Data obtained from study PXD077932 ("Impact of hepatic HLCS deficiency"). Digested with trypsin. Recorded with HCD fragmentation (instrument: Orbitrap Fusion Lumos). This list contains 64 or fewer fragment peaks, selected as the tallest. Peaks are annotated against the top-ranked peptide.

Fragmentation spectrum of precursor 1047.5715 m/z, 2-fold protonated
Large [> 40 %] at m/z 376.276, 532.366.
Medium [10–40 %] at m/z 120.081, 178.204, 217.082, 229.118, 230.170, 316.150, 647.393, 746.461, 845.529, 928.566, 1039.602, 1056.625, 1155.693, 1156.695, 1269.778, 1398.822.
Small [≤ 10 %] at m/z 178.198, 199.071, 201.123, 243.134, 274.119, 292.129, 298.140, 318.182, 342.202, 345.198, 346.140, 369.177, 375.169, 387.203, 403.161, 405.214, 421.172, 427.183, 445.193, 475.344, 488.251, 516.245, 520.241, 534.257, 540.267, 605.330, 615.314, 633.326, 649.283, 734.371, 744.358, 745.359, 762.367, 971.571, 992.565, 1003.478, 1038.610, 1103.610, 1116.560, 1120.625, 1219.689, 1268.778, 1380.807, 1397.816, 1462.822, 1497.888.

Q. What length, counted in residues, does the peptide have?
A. Number of residues: 17.

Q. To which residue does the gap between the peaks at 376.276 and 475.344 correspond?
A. Gap: 99.068 | Match: valine (V) | Residue mass: 99.068

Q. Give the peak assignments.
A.
120.081 → Imm-F
199.071 → int. SE-H2O
201.123 → int. EV-CO
217.082 → int. SE
229.118 → int. EV
230.170 → tag ion
243.134 → int. EL
274.119 → int. GFS-H2O
292.129 → int. GFS
298.140 → int. SEV-H2O
316.150 → int. SEV
318.182 → b3
342.202 → int. VEL
375.169 → int. VQM[Oxidation]
376.276 → y1
387.203 → b4-H2O
405.214 → b4
421.172 → int. GFSE
445.193 → int. SEVE
475.344 → y2
488.251 → int. LVQM[Oxidation]
516.245 → b5-H2O
532.366 → y3
534.257 → b5
605.330 → a6
615.314 → b6-H2O
633.326 → b6
647.393 → y4
734.371 → a7
744.358 → b7-H2O
746.461 → y5
762.367 → b7
845.529 → y6
928.566 → y7-CH4SO
992.565 → y7
1056.625 → y8-CH4SO
1120.625 → y8
1155.693 → y9-CH4SO
1156.695 → y9-CH4SO M+1
1219.689 → y9
1268.778 → y10-CH4SO
1397.816 → y11-CH4SO

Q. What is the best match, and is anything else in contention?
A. LGFSEVELVQM[Oxidation]VVDGVK[TMT6plex]
How sure: 99%
Alternative assignments: none close

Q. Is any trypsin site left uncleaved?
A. No missed sites.

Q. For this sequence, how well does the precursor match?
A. Expected m/z 1047.5713; deviation +0.1 ppm.